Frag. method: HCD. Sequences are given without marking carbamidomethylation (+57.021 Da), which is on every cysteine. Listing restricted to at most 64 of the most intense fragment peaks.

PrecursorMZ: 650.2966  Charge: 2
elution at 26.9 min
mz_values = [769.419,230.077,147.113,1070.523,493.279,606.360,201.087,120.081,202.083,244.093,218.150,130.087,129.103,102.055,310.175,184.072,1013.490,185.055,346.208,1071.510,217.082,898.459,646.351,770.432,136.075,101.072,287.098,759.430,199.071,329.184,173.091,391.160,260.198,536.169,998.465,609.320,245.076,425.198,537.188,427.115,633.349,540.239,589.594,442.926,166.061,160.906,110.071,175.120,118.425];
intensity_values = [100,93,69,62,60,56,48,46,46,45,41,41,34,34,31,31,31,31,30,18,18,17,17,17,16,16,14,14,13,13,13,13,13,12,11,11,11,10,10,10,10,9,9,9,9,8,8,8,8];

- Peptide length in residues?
  The peptide has 11 residues.

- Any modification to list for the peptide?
  Yes, specifically deamidation on N4.

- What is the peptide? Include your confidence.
  NDGN(deam)EYLFQAK (99%)

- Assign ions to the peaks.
  101.072 -> immonium Q; 102.055 -> immonium E; 120.081 -> immonium F; 129.103 -> y1-H2O; 130.087 -> y1-NH3; 136.075 -> immonium Y; 147.113 -> y1; 202.083 -> a2; 217.082 -> int N(deam)E-CO; 218.150 -> y2; 230.077 -> b2; 245.076 -> int N(deam)E; 287.098 -> b3; 329.184 -> y3-NH3; 346.208 -> y3; 493.279 -> y4; 606.360 -> y5; 769.419 -> y6; 898.459 -> y7; 1013.490 -> y8; 1070.523 -> y9

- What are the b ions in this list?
  b2 and b3.

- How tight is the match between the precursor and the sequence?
  Calculated m/z 650.2962 implies an error of +0.6 ppm.

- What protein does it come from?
  Spectrin beta chain, non-erythrocytic 1 (SPTBN1, Q01082), residues 2280 to 2290.

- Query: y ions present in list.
  y1, y2, y3, y4, y5, y6, y7, y8 and y9.